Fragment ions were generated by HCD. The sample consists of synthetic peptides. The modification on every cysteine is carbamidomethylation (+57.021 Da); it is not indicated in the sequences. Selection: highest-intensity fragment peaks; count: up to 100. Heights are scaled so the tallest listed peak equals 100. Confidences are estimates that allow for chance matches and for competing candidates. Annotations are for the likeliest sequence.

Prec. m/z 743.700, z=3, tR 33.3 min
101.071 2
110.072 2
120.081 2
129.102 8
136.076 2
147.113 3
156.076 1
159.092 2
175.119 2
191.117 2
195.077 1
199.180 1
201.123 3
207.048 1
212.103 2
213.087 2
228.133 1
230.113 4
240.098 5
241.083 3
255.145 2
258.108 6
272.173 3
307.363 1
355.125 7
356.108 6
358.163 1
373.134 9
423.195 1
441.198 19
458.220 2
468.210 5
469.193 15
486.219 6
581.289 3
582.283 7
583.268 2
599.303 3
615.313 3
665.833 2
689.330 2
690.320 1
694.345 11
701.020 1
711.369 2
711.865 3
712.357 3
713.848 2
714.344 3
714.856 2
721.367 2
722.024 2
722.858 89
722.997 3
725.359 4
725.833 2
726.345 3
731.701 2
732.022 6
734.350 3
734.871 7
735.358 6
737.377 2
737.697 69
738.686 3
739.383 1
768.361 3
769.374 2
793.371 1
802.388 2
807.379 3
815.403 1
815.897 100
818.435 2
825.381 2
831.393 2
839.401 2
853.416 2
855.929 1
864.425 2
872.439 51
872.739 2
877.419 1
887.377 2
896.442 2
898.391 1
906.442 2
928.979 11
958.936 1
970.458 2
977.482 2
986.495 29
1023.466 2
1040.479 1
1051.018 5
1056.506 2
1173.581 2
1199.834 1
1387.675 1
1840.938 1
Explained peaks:
- y13^2, 722.86
- p-18^3, 737.70
- y15^2, 872.44
- y17^2, 986.50
- b4-17, 469.19
- y16^2, 928.98
- y12^2, 694.35
- b3, 373.13
- b3-18, 355.13
- b5-17, 582.28
- b3-17, 356.11
- b2, 258.11
- b4, 486.22
- y18^2, 1051.02
- b4-18, 468.21
- b2-18, 240.10
- a2, 230.11
- b14-17^2, 807.38
- internal-TV, 201.12
- b2-17, 241.08
- b6-17, 768.36
- b5-18, 581.29
- y13-17^2, 714.34
- y10^2, 615.31
- b5, 599.30
- y2, 272.17
- y11^2, 665.83
- b17-18^2, 970.46
- y1, 175.12
- b7-17, 825.38
- imm(W), 159.09
- a1, 101.07
- y13-18^2, 713.85
- y2-17, 255.15
- y17-18^2, 977.48
- internal-VQ, 228.13
- y12, 1387.68
- internal-EDI, 358.16
ID: QEDILWGGTVQCRSAQQPR
Certainty: 99%
Theoretical neutral mass: 2228.0756 Da | Bond coverage: 11 of 18